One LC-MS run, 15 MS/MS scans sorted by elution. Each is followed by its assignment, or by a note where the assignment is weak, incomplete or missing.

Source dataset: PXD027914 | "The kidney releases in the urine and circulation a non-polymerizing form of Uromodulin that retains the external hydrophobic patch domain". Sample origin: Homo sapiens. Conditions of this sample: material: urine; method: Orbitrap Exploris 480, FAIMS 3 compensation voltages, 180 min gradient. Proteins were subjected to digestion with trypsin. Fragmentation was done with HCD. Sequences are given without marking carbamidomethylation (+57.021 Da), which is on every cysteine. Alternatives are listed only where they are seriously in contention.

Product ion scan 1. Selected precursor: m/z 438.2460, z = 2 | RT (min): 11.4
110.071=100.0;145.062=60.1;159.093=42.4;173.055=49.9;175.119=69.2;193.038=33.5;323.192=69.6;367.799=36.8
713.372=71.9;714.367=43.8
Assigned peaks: -
Call: no peptide assigned

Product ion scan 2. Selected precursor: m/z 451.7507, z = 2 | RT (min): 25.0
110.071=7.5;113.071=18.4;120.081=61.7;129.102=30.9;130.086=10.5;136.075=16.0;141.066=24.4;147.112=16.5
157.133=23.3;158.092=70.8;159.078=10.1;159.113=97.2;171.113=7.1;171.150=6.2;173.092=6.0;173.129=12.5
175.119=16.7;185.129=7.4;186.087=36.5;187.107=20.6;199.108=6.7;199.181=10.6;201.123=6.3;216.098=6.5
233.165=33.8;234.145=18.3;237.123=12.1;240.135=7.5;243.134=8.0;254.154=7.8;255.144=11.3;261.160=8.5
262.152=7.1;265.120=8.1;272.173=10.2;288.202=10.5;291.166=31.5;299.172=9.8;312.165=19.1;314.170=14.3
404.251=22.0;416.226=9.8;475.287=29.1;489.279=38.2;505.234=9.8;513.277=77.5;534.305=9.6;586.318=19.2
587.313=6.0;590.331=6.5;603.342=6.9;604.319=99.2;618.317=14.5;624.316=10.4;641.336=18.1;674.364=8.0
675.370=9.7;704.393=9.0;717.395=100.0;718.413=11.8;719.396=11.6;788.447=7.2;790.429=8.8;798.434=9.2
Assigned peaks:
604.319	y6
158.092	a2
186.087	b2
291.166	y3
129.102	y1-18
475.287	y5
404.251	y4
586.318	y6-18
234.145	y2
147.112	y1
314.170	int. AIE
130.086	y1-17
299.172	b3
788.447	y8
587.313	y6-17
Call: NAIEALGSK (confidence 99%)
Mods: none | Theoretical neutral mass: 901.4869 Da | Explained intensity: 32% | Residues the ladder does not order: none

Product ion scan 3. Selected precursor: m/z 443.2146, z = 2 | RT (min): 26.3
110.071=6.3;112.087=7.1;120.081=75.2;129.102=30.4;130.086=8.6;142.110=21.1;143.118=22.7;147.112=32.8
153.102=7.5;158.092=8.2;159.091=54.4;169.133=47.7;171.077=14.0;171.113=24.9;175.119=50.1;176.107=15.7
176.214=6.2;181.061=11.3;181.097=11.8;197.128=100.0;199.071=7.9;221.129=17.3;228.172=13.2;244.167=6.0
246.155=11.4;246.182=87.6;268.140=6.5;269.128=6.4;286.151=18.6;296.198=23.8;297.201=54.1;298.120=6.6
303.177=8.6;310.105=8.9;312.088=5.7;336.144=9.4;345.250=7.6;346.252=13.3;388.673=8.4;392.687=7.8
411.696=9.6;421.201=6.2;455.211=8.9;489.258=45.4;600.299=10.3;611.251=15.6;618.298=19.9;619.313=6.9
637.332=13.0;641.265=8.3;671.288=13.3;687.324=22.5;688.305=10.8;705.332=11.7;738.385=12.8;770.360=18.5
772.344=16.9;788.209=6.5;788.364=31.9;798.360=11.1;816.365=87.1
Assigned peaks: -
Call: unidentified

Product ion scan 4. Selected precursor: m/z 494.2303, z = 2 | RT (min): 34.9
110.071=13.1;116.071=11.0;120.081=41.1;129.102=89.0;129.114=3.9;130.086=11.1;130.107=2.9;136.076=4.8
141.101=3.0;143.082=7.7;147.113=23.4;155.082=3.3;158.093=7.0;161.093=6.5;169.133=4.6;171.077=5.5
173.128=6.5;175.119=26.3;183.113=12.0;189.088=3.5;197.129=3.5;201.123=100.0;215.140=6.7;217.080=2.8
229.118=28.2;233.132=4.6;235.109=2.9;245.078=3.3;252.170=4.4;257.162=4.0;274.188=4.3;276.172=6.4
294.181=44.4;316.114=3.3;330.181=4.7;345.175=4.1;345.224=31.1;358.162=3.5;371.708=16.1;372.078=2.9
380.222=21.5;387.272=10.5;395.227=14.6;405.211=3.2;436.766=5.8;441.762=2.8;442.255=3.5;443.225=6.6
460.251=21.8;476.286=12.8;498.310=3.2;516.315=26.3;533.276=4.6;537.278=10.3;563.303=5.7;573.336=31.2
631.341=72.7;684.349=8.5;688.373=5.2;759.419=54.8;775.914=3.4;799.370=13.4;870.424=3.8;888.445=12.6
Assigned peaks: -
Call: no reliable match

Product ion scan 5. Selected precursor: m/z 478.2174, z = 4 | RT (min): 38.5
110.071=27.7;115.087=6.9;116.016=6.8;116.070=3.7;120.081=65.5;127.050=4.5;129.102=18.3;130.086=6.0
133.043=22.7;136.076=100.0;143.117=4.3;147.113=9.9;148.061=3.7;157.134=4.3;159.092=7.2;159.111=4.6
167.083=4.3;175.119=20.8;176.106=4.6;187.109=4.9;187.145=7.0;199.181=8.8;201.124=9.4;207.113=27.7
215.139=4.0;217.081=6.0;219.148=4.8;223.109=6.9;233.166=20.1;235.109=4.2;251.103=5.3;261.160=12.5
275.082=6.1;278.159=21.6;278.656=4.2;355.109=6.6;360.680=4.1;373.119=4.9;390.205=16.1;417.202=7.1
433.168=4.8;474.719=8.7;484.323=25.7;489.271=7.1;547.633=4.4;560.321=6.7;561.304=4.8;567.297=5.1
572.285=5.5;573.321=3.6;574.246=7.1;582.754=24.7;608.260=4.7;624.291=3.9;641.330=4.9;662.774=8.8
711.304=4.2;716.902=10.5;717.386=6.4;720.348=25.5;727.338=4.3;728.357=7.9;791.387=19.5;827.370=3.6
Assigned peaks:
136.076	Imm-Y
120.081	Imm-F
110.071	Imm-H
582.754	y9^2
133.043	Imm-C(cam)
278.159	y4^2
175.119	y1
233.166	a2
390.205	b3
261.160	b2
662.774	y10^2
474.719	y7^2
728.357	b6-18
489.271	b4
417.202	y6^2
574.246	y9-17^2
217.081	int. SE
711.304	y11^2
Call: FIEVPCSEDYDSHRR (confidence 99%)
Mods: only the fixed ones | Theoretical neutral mass: 1908.8425 Da | Explained intensity: 53% | Residues the ladder does not order: F1-I2, S7-E8, Y10-D11, S12-R14

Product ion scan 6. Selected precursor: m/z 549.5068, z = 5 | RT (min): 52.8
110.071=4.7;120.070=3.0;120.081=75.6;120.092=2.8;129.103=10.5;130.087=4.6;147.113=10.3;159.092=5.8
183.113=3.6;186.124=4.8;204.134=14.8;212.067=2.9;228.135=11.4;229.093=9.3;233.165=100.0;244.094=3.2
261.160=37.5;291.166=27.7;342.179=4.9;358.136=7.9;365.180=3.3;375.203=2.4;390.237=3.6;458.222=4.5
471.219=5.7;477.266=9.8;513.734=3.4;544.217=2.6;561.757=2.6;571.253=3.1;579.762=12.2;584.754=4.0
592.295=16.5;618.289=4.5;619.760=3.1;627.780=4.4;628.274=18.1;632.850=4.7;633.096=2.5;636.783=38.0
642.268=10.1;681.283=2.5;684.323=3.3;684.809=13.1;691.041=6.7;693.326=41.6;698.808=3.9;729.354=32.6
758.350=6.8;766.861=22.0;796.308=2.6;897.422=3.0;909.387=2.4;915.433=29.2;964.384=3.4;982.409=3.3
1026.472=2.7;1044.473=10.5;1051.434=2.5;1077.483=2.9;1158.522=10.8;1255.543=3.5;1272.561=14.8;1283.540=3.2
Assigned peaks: -
Call: unidentified
Part of the spectrum fits: IFINNEWHDSVSGK [z=3] - y1 147.113, y2 204.134, b2 261.160, y3 291.166, y4 390.237, y5 477.266, y6 592.295, y7 729.354, y8 915.433, y9 1044.473, y10 1158.522, y11 1272.561

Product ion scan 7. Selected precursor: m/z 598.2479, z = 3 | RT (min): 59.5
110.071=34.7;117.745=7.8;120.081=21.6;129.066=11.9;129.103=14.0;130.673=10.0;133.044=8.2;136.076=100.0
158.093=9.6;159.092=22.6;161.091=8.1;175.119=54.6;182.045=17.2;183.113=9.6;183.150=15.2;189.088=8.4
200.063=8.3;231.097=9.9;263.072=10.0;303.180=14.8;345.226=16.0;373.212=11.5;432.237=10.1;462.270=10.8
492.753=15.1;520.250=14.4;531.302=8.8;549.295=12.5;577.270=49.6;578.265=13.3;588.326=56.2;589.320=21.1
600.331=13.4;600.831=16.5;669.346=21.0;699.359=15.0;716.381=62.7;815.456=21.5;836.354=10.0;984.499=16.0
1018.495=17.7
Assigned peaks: -
Call: unidentified

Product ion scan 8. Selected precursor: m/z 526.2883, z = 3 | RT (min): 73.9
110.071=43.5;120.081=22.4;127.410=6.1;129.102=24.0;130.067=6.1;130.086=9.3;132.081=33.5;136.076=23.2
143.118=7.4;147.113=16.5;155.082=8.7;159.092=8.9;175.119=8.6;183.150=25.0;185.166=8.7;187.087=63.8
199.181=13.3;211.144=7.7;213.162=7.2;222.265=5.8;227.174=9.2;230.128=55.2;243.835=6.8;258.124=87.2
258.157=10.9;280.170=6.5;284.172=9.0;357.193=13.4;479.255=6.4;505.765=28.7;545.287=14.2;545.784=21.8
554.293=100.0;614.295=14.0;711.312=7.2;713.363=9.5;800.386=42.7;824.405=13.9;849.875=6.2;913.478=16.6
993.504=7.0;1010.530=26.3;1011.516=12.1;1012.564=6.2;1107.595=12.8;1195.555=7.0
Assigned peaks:
554.293	y10^2
258.124	b2
230.128	a2
110.071	Imm-H
800.386	y7
505.765	y9^2
1010.530	y9
183.150	int. IP-28
129.102	y1-18
545.784	y10-17^2
913.478	y8
147.113	y1
545.287	y10-18^2
614.295	y5
357.193	b3
1107.595	y10
713.363	y6
130.086	y1-17
284.172	y2
159.092	Imm-W
185.166	int. VI-28
211.144	int. IP
213.162	int. VI
993.504	y9-17
Call: AWVIPPISVSENHK (confidence 99%)
Mods: none | Theoretical neutral mass: 1575.8409 Da | Explained intensity: 68% | Residues the ladder does not order: A1-W2, S10-N12

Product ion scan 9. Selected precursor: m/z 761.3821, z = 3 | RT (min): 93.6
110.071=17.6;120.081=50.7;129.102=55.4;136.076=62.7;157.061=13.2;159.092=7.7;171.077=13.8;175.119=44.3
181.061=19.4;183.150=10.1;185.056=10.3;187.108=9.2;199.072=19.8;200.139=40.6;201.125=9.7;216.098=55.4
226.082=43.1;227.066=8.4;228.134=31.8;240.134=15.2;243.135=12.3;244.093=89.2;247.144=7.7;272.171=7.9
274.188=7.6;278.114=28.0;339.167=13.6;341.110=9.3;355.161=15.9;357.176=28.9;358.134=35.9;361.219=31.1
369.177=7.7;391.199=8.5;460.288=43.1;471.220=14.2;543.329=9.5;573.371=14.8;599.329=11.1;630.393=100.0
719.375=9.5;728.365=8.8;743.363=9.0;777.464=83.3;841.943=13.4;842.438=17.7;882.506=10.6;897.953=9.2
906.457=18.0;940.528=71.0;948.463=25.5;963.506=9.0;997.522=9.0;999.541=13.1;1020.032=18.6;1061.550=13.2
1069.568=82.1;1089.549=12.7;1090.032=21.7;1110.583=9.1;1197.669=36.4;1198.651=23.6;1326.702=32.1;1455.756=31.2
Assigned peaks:
630.393	y6
244.093	b2
777.464	y7
1069.568	y9
940.528	y8
136.076	Imm-Y
216.098	a2
120.081	Imm-F
175.119	y1
460.288	y4
226.082	b2-18
200.139	int. NL-28
1197.669	y10
358.134	b3
1326.702	y11
228.134	int. NL
1455.756	y12
361.219	y3
357.176	int. ENL
1020.032	y17^2
906.457	y15^2
842.438	y14^2 M+1
573.371	y5
471.220	b4
339.167	int. ENL-18
841.943	y14^2
243.135	int. LE
599.329	y10^2
719.375	y12-18^2
341.110	b3-17
187.108	int. VS
897.953	y15-17^2
728.365	y12^2
227.066	b2-17
274.188	y2
Call: NENLENLEEKEYFGIVSVR (confidence 99%)
Mods: none | Theoretical neutral mass: 2281.1226 Da | Explained intensity: 73% | Residues the ladder does not order: N1-E2, N6-L7

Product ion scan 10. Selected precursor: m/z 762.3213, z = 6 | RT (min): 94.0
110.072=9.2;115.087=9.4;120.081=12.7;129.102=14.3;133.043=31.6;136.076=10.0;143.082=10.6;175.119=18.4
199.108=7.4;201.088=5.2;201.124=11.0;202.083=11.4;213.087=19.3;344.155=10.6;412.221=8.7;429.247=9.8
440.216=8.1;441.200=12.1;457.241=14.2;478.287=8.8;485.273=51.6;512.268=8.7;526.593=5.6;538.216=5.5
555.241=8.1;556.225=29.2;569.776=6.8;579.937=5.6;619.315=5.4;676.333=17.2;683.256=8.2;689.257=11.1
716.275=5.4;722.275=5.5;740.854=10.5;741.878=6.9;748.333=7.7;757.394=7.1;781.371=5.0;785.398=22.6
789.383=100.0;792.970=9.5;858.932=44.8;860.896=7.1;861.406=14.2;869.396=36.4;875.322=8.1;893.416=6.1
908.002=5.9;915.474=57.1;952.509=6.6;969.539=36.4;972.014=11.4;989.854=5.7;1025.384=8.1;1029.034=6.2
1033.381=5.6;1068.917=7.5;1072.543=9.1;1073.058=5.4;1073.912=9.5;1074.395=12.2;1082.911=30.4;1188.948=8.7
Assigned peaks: -
Call: unknown

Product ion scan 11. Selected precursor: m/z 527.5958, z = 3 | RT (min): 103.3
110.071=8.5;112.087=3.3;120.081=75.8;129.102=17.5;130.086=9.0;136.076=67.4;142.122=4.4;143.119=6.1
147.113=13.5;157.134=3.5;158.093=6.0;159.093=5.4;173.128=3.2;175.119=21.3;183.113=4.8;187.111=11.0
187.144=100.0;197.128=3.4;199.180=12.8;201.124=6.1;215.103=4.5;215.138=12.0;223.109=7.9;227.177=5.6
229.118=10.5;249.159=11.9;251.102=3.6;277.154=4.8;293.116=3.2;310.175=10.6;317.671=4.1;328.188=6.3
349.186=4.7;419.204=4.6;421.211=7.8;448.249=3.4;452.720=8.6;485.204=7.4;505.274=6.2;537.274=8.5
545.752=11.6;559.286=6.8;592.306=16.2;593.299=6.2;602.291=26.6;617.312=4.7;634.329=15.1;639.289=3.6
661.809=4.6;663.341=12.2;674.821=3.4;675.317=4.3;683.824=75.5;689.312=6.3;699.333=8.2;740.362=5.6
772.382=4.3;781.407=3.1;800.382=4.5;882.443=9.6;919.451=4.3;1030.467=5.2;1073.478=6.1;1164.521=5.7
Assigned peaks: -
Call: no reliable match

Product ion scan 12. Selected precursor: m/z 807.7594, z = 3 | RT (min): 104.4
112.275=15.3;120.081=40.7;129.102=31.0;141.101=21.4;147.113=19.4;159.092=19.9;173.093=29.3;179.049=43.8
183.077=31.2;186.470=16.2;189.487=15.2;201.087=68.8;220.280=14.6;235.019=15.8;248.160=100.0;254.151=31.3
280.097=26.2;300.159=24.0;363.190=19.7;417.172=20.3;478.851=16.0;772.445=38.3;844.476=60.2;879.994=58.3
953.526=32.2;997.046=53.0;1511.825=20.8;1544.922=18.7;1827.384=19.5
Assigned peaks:
248.160	y2
201.087	b2
844.476	y16^2
879.994	y17^2
997.046	y19^2
120.081	Imm-F
772.445	y14^2
953.526	y18^2
183.077	b2-18
129.102	y1-18
173.093	a2
300.159	b3
363.190	y3
147.113	y1
Call: EAVESFAGSPLSYRPVAIALDTK (confidence 90%)
Mods: none | Theoretical neutral mass: 2420.2587 Da | Explained intensity: 66% | Residues the ladder does not order: E1-A2, G8-S9, P10-L20

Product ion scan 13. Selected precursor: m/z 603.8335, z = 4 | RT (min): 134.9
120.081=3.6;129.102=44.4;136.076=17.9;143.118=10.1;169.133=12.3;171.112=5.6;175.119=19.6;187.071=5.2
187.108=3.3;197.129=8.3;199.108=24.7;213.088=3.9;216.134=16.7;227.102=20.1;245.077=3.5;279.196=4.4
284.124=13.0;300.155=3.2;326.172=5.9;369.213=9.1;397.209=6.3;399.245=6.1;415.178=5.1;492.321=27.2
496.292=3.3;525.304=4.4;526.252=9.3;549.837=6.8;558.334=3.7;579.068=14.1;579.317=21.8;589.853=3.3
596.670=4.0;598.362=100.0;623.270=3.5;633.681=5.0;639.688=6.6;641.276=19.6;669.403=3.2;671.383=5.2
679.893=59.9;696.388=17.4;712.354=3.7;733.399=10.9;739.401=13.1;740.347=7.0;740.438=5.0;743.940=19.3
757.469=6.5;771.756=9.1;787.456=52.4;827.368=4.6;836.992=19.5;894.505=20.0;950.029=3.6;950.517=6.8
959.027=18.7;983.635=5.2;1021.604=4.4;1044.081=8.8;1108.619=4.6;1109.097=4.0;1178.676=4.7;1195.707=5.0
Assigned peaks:
598.362	y10^2
679.893	y11^2
787.456	y13^2
492.321	y8^2
199.108	int. PE-28
579.317	y20^4 M+1
227.102	int. PE
894.505	y15^2
641.276	int. PEGLED
175.119	y1
836.992	y14^2
743.940	y12^2
959.027	y16^2
136.076	Imm-Y
696.388	y18^3
216.134	int. SK
579.068	y20^4
739.401	y19^3
284.124	int. PEG
169.133	a2
143.118	int. GL-28
526.252	int. PEGLE
771.756	y20^3
1044.081	y18^2
197.129	b2
740.347	b7
950.517	y16-17^2
549.837	y9^2
639.688	y16^3
757.469	y6
397.209	int. PEGL
399.245	y10^3
326.172	b3
171.112	int. GL
187.071	int. EG
983.635	y8
671.383	y11-17^2
740.438	y6-17
1195.707	y10
525.304	y13^3
279.196	y4^2
596.670	y15^3
213.088	int. PD
558.334	y14^3
712.354	a7
950.029	y16-18^2
245.077	int. ED
589.853	y10-17^2
187.108	int. VS
496.292	y12^3
300.155	int. EGL
669.403	y5-17
Call: VPEGLEDVSKYPDLIAELLRR (confidence 99%)
Mods: none | Theoretical neutral mass: 2411.3060 Da | Explained intensity: 87% | Residues the ladder does not order: G4-L5, A16-E17, L18-R20

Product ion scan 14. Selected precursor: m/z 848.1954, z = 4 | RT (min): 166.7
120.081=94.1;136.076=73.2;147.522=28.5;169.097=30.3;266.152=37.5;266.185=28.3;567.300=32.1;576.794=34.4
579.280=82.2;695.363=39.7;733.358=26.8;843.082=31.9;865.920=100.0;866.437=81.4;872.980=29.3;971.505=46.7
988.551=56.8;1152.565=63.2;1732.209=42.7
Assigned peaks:
865.920	y16^2
120.081	Imm-F
579.280	int. PPAPTD
1152.565	y10
266.152	int. PPA
576.794	y10^2
567.300	b5
733.358	y13^2
Call: LCPPVPGQALLDLVVSPPAPTDPSFAQFQAEK (confidence 60%)

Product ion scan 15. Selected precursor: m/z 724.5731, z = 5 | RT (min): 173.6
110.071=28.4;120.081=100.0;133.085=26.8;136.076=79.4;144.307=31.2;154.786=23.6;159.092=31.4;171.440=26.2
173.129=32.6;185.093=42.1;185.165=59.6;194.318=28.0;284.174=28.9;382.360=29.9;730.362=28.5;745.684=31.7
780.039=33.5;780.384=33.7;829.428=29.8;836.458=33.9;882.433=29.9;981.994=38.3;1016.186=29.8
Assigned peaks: -
Call: unidentified